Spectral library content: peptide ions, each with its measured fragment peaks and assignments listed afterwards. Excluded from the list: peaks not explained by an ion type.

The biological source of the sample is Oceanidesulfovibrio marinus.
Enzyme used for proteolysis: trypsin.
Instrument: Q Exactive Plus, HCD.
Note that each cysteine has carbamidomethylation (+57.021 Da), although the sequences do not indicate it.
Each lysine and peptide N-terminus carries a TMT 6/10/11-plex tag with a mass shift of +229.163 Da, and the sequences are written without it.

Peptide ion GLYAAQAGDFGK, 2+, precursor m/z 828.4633
```text
(120.081,15) imm(F)
(230.170,100) cleaved tag
(287.191,19) b1
(372.280,17) a2
(376.275,60) y1
(400.275,35) b2
(433.297,19) y2
(535.343,7) a3
(563.338,31) b3
(580.365,61) y3
(634.375,31) b4
(695.393,6) y4
(705.413,22) b5
(752.413,22) y5
(819.457,9) parent-18^2+
(819.953,16) parent-17^2+
(823.450,22) y6
(833.471,18) b6
(904.508,13) b7
(934.483,5) y7-17
(951.510,9) y7
(1022.546,17) y8
(1076.556,27) b9
(1093.581,15) y9
(1256.645,13) y10
```
Confidence in the match: very strong

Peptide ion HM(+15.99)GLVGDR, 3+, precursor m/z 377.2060
```text
(104.053,5) imm(M)
(110.072,12) imm(H)
(158.092,15) y1-17
(175.119,70) y1
(184.118,11) b1^2+
(230.170,100) cleaved tag
(257.635,28) b2^2+
(273.118,5) y2-17
(286.146,62) b3^2+
(330.141,8) y3-17
(339.234,11) a1
(347.166,57) y3
(355.871,10) parent-64^3+
(367.228,47) b1
(429.207,7) y4-17
(446.235,71) y4
(507.286,19) b3-64
(559.319,7) y5
(571.286,13) b3
(616.340,14) y6
(620.369,6) b4-64
```
Confidence in the match: very strong

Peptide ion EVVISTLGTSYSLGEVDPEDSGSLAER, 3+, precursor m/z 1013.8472
```text
(136.076,29) imm(Y)
(159.076,4) internal-GT
(175.119,18) y1
(187.071,8) internal-GE
(201.123,6) internal-IS
(223.108,4) internal-SY-28
(227.102,4) internal-PE
(251.102,6) internal-SY
(300.155,5) internal-LGE
(304.161,13) y2
(320.123,9) internal-SYS-18
(338.134,4) internal-SYS
(342.129,7) internal-DPE
(375.198,20) y3
(387.187,5) internal-SLGE
(401.166,5) internal-GEVD
(458.281,7) b2
(488.282,6) y4
(530.748,18) y10^2+
(557.349,22) b3
(575.314,4) y5
(632.335,8) y6
(670.433,33) b4
(719.367,25) y7
(739.455,4) b5-18
(757.465,12) b5
(834.394,11) y8
(840.502,19) b6-18
(858.512,21) b6
(953.587,14) b7-18
(971.597,19) b7
(1028.618,16) b8
(1042.477,4) y10-18
(1060.490,100) y10
(1129.665,12) b9
(1175.516,43) y11
(1198.687,11) b10-18
(1216.697,5) b10
(1274.584,18) y12
(1361.751,6) b11-18
(1403.629,8) y13
(1448.780,5) b12-18
(1460.648,24) y14
(1660.766,4) y16
```
Confidence in the match: very strong